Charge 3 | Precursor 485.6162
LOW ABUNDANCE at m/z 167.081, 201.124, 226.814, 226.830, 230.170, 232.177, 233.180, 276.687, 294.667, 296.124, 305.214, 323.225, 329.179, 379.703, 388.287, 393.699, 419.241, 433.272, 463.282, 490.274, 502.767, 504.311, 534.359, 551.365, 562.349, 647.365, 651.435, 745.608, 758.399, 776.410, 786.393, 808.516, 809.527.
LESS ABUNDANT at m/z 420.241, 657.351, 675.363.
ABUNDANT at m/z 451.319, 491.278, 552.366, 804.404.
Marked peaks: 491.278 b2; 552.366 y2; 804.404 b5; 451.319 y1; 420.241 b1; 657.351 b4-H2O; 675.363 b4; 651.435 y3; 776.410 a5; 463.282 a2; 305.214 tag ion; 786.393 b5-H2O; 276.687 y2^2; 647.365 a4; 201.124 int VT; 534.359 y2-H2O
Best match: (+304.21)-DAPSEVTK(+304.21) (almost certain)
Molecular formula: C51[13C]14H109N11[15N]4O21
Intensity explained: 83%
Measured neutral mass: 1453.827 Da

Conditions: The proteins had been digested by trypsin. Measurements were performed with Orbitrap Fusion Lumos as the instrument.